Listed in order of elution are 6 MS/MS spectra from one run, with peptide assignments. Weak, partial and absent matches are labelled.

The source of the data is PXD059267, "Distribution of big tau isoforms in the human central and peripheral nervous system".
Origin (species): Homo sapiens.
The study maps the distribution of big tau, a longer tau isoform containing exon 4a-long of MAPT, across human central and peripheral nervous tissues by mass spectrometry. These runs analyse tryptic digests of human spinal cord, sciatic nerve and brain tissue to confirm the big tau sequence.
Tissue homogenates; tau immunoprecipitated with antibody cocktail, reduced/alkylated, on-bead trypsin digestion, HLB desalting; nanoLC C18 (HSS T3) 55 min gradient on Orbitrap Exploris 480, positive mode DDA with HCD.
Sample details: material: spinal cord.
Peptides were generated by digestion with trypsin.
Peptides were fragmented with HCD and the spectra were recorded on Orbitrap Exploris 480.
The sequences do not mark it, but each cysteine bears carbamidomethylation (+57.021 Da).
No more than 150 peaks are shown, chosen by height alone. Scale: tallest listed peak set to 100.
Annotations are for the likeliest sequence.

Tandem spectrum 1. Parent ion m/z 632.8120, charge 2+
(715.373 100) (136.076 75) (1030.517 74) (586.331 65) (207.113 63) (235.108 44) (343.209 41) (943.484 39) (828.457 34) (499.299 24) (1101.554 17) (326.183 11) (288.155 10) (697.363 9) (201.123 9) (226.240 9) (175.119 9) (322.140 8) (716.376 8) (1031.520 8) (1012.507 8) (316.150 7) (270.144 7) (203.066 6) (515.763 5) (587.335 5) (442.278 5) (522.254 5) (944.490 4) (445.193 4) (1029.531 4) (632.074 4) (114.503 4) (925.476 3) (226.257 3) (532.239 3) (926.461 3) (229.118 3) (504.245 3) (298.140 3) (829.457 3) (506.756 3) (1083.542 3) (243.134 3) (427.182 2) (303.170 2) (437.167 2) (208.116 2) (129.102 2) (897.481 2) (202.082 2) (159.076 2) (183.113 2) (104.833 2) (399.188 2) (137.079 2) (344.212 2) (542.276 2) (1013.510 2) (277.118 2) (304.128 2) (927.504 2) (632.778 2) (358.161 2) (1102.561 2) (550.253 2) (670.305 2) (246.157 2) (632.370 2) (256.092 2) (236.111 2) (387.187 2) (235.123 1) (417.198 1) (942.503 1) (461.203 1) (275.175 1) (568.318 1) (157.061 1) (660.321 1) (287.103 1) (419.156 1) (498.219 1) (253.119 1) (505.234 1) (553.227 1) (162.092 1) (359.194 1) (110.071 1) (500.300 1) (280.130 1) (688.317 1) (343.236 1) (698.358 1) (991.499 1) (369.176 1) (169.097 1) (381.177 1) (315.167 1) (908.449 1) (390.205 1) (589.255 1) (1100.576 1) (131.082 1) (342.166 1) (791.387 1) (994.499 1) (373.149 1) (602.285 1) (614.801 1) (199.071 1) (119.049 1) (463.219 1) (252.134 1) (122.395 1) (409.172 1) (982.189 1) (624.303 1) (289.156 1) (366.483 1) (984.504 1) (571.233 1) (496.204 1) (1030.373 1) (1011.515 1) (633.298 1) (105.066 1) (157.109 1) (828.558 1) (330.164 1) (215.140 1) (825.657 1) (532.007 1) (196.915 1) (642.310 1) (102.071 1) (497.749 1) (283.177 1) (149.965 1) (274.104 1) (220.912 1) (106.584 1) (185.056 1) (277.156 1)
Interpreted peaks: int AS-CO 131.082, Imm-Y 136.076, Imm-Y isotope 137.079, y1-H2O 157.109, int AS 159.076, int PA 169.097, y1 175.119, int SN[+0.9840]-H2O 185.056, int N[+0.9840]L-CO 201.123, int SN[+0.9840] 203.066, a2 207.113, a2 isotope 208.116, int LE-CO 215.140, int N[+0.9840]L 229.118, b2 235.108, b2 isotope 236.111, int LE 243.134, y2 246.157, int ASN[+0.9840]-H2O 256.092, int ASN[+0.9840] 274.104, int SN[+0.9840]L-H2O 298.140, b3-H2O 304.128, int SN[+0.9840]L 316.150, b3 322.140, y3-NH3 326.183, int LES 330.164, y3 343.209, y3 isotope 344.212, int N[+0.9840]LE 358.161, int ASN[+0.9840]L 387.187, a4 409.172, b4-H2O 419.156, b4 437.167, y4 442.278, int SN[+0.9840]LE 445.193, y5 499.299, y5 isotope 500.300, y10-H2O 2+ 506.756, y10 2+ 515.763, a5 522.254, b5-H2O 532.239, y11-H2O 2+ 542.276, b5 550.253, y6-H2O 568.318, y6 586.331, y6 isotope 587.335, parent-NH3 2+ 624.303, y7-H2O 697.363, y7 715.373, y7 isotope 716.376, y8 828.457, y8 isotope 829.457, y9-H2O 925.476, y9-NH3 926.461, y9 943.484, y9 isotope 944.490, y10-H2O 1012.507, y10-H2O isotope 1013.510, y10 1030.517, y10 isotope 1031.520, y11-H2O 1083.542, y11 1101.554, y11 isotope 1102.561
What it could be:
* YASN[+0.9840]LESGVPAR - 99%
PTMs: deamidation on N4 | Neutral mass: 1263.609 Da

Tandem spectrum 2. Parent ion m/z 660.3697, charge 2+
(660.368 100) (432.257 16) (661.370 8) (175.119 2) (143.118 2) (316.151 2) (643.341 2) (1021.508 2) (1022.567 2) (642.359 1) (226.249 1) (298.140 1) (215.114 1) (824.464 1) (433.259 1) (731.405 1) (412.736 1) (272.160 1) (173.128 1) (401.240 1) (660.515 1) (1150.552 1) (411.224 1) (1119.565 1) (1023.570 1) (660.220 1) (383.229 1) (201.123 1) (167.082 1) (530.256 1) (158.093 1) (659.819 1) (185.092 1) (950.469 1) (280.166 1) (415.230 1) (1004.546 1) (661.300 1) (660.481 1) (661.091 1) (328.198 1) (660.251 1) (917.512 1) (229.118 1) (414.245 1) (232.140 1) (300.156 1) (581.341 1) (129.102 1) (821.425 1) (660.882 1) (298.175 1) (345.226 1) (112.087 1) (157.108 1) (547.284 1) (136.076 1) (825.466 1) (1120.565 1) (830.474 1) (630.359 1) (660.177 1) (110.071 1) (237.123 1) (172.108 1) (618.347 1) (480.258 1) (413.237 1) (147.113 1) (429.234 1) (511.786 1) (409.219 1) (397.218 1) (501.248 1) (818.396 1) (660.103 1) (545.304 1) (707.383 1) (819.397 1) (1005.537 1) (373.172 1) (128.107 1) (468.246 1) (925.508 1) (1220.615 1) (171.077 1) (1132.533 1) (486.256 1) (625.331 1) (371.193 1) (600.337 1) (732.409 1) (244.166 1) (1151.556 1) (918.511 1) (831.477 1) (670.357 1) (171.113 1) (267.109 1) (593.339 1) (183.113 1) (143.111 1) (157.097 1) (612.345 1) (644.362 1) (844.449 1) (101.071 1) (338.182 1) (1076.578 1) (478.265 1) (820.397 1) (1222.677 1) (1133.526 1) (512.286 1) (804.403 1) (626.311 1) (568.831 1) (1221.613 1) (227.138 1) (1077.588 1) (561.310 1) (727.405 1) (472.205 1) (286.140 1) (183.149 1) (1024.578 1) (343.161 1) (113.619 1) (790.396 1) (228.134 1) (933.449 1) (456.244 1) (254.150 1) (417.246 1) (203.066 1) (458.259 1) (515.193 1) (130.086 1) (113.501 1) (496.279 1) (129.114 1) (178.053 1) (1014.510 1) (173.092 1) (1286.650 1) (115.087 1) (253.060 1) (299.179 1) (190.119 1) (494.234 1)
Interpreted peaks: Imm-R-NH3 112.087, y1-H2O 129.102, Imm-R 129.114, y1-NH3 130.086, y1 147.113, a2 157.097, b2-H2O 167.082, b2 185.092, y2-NH3 227.138, y2 244.166, b3-H2O 280.166, b3 298.175, b3 isotope 299.179, y7 2+ 412.736, y7 2+ isotope 413.237, b5-H2O 478.265, b5 496.279, y9 2+ 511.786, y9 2+ isotope 512.286, y5-H2O 612.345, y5 630.359, parent 2+ 660.368, y6 727.405, y7 824.464, y7 isotope 825.466, y8 925.508, y9-H2O 1004.546, y9-NH3 1005.537, y9 1022.567, y9 isotope 1023.570, y9 2nd isotope 1024.578, b10 1076.578, b10 isotope 1077.588, y11 1222.677
What it could be:
* PSLPTPPTREPK - 90%
PTMs: none | From protein: Microtubule-associated protein tau (MAPT, P10636) | Residues: 530-541 | Organism: Homo sapiens | Neutral mass: 1318.725 Da

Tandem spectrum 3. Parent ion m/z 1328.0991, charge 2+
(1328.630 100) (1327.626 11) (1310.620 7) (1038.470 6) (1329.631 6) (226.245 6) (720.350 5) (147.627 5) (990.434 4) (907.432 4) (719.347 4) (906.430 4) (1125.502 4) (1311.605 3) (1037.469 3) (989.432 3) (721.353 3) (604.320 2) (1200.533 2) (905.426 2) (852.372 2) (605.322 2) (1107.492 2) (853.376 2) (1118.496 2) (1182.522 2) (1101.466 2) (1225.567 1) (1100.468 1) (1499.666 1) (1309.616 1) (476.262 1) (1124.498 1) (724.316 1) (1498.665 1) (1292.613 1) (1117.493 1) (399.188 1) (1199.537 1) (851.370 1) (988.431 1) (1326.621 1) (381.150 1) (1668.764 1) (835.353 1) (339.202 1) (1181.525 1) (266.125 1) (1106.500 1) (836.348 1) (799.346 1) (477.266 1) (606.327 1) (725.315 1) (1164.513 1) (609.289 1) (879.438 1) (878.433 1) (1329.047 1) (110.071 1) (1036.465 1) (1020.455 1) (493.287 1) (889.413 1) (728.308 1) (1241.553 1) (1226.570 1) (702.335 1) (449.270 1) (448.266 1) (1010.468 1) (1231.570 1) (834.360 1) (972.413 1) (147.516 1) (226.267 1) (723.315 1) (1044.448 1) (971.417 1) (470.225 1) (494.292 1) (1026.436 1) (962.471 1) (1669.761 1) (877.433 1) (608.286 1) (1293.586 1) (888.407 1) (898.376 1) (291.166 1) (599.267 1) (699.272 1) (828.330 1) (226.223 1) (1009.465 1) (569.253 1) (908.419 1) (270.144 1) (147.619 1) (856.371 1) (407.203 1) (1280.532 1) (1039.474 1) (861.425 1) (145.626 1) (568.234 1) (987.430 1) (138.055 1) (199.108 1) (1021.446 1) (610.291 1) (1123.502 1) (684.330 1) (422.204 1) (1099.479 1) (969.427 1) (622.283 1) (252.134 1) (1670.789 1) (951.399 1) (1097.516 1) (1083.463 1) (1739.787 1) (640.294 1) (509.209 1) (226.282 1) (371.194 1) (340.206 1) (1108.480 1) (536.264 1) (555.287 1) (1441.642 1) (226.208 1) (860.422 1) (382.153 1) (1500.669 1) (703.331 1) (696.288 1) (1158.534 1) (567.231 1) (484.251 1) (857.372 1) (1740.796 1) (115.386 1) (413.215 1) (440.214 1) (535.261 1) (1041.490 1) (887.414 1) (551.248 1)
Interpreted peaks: Imm-H 110.071, y4 413.215, b5-H2O 440.214, y5 484.251, y6 555.287, b6-H2O 569.253, b7-H2O 640.294, y7 684.330, y8 799.346, b9-H2O 898.376, b10-H2O 969.427, b10 987.430, y20-H2O 2+ 990.434, b11-H2O 1026.436, y10 1041.490, b11 1044.448, y22 2+ 1099.479, y12 1225.567, y12 isotope 1226.570, y14 1441.642, y15 1498.665, y15 isotope 1499.666, y15 2nd isotope 1500.669, y17 1668.764, y17 isotope 1669.761, y18 1739.787, y18 isotope 1740.796
What it could be:
* STPTAEAEEAGIGDTPSLEDEAAGHVT - 80%
Neutral mass: 2654.184 Da

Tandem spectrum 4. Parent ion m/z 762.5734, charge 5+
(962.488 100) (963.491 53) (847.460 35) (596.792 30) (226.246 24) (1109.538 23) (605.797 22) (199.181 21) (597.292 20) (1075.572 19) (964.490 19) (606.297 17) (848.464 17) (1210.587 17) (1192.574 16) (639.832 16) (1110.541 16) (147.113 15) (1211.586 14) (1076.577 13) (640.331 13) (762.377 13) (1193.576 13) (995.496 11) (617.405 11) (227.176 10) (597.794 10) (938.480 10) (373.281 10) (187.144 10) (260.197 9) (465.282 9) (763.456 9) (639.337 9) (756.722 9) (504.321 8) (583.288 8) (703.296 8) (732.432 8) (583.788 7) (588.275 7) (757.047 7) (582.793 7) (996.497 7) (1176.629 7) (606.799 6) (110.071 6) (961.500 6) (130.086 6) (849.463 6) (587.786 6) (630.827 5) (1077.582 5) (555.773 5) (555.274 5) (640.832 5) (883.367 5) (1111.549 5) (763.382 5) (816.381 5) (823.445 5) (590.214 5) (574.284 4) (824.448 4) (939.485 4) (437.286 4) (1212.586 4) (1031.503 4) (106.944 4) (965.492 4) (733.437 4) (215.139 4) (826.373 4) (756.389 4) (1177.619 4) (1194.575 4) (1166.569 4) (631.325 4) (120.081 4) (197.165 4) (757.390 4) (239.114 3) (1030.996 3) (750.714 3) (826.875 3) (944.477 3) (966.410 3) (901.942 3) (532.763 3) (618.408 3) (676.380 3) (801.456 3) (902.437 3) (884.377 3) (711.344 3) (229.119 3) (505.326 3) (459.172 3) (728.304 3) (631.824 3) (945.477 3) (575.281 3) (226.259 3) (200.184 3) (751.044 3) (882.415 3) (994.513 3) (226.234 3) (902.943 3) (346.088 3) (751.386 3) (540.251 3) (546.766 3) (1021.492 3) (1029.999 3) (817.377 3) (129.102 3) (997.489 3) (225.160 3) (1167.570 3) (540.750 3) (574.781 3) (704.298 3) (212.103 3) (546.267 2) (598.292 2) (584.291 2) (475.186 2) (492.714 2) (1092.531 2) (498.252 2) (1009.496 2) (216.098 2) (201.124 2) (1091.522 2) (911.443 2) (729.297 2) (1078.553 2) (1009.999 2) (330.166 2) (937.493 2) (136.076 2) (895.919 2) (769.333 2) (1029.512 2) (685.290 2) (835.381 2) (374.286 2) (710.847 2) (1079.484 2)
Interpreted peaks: Imm-F 120.081, y1-H2O 129.102, y1-NH3 130.086, Imm-Y 136.076, y1 147.113, y9 2+ 498.252, b10 2+ 588.275, y7 769.333, y8 882.415, y9 995.496, y9 isotope 996.497, b18 2+ 1092.531, b20 2+ 1192.574
What it could be:
* EANKQQNFNTGIKDFDFWLSEVEALLASEDYGK isolated at M+2 - 60%
Neutral mass: 3807.831 Da (M+2 peak)

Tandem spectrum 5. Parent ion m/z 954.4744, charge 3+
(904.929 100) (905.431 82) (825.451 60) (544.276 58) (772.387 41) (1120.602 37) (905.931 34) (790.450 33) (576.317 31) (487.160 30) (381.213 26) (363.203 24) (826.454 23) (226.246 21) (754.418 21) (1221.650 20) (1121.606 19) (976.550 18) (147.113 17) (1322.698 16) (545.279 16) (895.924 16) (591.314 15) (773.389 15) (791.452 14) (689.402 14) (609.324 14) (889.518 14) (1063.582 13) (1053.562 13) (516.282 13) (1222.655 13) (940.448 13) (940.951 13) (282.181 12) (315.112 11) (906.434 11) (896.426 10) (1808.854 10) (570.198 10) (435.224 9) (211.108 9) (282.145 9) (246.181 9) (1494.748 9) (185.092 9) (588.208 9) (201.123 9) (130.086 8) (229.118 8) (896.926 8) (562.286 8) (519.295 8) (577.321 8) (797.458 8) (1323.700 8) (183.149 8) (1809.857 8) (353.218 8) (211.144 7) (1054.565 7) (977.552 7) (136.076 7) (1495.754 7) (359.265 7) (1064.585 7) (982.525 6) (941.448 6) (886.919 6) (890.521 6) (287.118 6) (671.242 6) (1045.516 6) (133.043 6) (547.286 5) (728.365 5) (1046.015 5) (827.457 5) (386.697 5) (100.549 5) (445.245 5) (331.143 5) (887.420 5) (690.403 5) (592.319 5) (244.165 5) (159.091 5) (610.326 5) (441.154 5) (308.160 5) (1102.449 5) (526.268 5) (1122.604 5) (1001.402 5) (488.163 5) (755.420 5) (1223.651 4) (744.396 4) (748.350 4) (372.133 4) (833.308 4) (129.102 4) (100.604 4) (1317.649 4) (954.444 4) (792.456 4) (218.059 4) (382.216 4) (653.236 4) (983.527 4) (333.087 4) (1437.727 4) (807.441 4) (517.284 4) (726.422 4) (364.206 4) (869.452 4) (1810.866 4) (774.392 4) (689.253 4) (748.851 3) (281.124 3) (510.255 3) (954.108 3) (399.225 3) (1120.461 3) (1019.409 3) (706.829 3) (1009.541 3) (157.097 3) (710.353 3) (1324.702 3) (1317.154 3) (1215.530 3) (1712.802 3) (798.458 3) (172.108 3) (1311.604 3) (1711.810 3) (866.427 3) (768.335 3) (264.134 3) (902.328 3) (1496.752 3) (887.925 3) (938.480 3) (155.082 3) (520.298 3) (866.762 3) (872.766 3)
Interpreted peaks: y1-H2O 129.102, y1-NH3 130.086, Imm-C(cam) 133.043, Imm-Y 136.076, y1 147.113, int PG 155.082, int PS-CO 157.097, int PL-CO 183.149, int PS 185.092, a2 201.123, b2-H2O 211.108, int PL 211.144, int GC 218.059, b2 229.118, y2 246.181, int PPS-H2O 264.134, int PPS 282.145, int PLA 282.181, b3-H2O 308.160, int PGC 315.112, int LGC 331.143, int CGD 333.087, y3 359.265, int PGCG 372.133, int PPSV 381.213, int PPSV isotope 382.216, int YPLA 445.245, int PGCGD 487.160, int PGCGD isotope 488.163, b5 510.255, y4 519.295, y4 isotope 520.298, int PPSVY 544.276, int PPSVY isotope 545.279, y5 576.317, y5 isotope 577.321, int PGCGDT 588.208, b6-H2O 591.314, b6-H2O isotope 592.319, b6 609.324, b6 isotope 610.326, y6 689.402, y6 isotope 690.403, a7 744.396, b7 772.387, b7 isotope 773.389, b7 2nd isotope 774.392, y7 790.450, y7 isotope 791.452, y7 2nd isotope 792.456, y8 889.518, y8 isotope 890.521, y18-H2O 2+ 895.924, y18-H2O 2+ isotope 896.426, y18-H2O 2+ 2nd isotope 896.926, y18 2+ 904.929, y18 2+ isotope 905.431, y18 2+ 2nd isotope 905.931, y18 2+ 3rd isotope 906.434, y19 2+ 940.448, y19 2+ isotope 940.951, y19 2+ 2nd isotope 941.448, y9 976.550, y9 isotope 977.552, b9 982.525, b9 isotope 983.527, y21 2+ 1045.516, y21 2+ isotope 1046.015, b10 1053.562, b10 isotope 1054.565, y10 1063.582, y10 isotope 1064.585, y11 1120.602, y11 isotope 1121.606, y11 2nd isotope 1122.604, y12 1221.650, y12 isotope 1222.655, y12 2nd isotope 1223.651, y26 2+ 1317.154, y26 2+ isotope 1317.649, y13 1322.698, y13 isotope 1323.700, y13 2nd isotope 1324.702, y14 1437.727, y15 1494.748, y15 isotope 1495.754, y15 2nd isotope 1496.752, y17 1711.810, y17 isotope 1712.802, y18 1808.854, y18 isotope 1809.857, y18 2nd isotope 1810.866
What it could be:
* [+26.0157]-TTPPSVYPLAPGCGDTTGSSVTLGCLVK - 80%
Neutral mass: 2860.401 Da

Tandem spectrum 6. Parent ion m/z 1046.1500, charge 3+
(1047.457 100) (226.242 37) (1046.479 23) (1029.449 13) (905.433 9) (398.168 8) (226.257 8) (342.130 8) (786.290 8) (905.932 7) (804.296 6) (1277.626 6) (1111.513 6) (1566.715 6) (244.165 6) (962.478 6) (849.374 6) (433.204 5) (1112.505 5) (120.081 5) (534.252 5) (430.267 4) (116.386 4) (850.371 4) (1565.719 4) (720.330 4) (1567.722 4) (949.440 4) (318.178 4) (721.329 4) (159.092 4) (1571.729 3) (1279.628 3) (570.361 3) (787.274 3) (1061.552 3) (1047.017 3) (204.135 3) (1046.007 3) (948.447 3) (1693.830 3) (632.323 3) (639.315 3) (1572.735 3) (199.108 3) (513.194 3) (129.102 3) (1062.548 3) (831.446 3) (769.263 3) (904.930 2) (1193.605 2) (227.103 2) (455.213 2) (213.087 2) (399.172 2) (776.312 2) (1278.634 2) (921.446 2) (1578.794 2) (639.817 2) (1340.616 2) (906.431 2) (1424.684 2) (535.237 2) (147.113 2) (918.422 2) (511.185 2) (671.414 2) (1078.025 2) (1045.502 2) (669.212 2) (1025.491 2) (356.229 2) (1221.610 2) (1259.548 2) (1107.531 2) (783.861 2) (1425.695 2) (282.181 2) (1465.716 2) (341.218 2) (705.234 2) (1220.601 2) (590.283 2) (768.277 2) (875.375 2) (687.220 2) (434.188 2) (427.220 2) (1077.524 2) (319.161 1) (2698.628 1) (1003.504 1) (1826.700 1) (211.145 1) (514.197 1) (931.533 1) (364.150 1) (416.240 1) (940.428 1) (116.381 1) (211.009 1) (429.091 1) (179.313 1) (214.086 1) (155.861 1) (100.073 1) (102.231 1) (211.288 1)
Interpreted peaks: b2-H2O 2+ 120.081, y1-H2O 129.102, y1 147.113, Imm-W 159.092, y2 204.135, y3 319.161, int PED 342.130, b3 356.229, int TDF 364.150, y4 433.204, int PEDI 455.213, int TDFM[+15.9949] 511.185, y5 534.252, b5 570.361, b11 2+ 639.315, b11 2+ isotope 639.817, b6 671.414, y6 720.330, y6 isotope 721.329, b7 831.446, y7 849.374, y7 isotope 850.371, y8 948.447, b8 962.478, y17-H2O 2+ 1029.449, b9 1061.552, b9 isotope 1062.548, y9 1111.513, b11 1277.626, b11 isotope 1278.634, b11 2nd isotope 1279.628, b12 1424.684, b12 isotope 1425.695, y13 1565.719, y13 isotope 1566.715, y13 2nd isotope 1567.722, b13 1571.729, b13 isotope 1572.735
What it could be:
* KQVTLTCMVTDFM[+15.9949]PEDIYVEWTNN[+0.9840]GK - 85%
* KQVTLTCMVTDFM[+15.9949]PEDIYVEWTN[+0.9840]NGK - 15%
PTMs: oxidation on M13 and deamidation on N24 | Neutral mass: 3135.428 Da